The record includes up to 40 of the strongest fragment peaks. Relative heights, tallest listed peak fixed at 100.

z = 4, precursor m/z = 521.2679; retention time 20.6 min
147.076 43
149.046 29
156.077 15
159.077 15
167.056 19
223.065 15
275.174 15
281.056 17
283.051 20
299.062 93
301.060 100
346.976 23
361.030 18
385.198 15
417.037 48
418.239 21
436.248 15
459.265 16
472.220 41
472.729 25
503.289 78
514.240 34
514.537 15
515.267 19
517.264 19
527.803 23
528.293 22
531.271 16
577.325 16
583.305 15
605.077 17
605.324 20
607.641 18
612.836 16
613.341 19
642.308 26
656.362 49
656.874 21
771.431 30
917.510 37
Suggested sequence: NRNEQESAVHPREIFKQ
How sure: near certain
Not ruled out: n/a
Modifications: none; Error: +1.1 ppm; Cleavages seen: 10 of 16; Protein: Drebrin-like protein (DBNL, Q9UJU6); Position in protein: 247-263; Species: Homo sapiens; Residues the ladder does not order: N1-N3, P11-F15
Ions assigned: {"147.08": "y1+", "275.17": "y2+", "917.51": "y7+", "459.27": "y7++", "527.80": "y8++", "577.33": "y9++", "612.84": "y10++", "656.36": "y11++", "385.20": "b3+", "514.24": "b4+", "642.31": "b5+", "613.34": "y10++ 13C", "656.87": "y11++ 13C"}

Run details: The sample material stems from Homo sapiens. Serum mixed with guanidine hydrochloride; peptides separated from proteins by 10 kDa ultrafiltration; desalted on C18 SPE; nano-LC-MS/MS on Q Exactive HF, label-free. Experimental condition: material: blood serum; clinical group: healthy; extract: endogenous peptides (below 10 kDa ultrafiltrate, C18 desalted). These are peptides measured without any protease digest. The mass spectrometer used for acquisition was Q Exactive HF.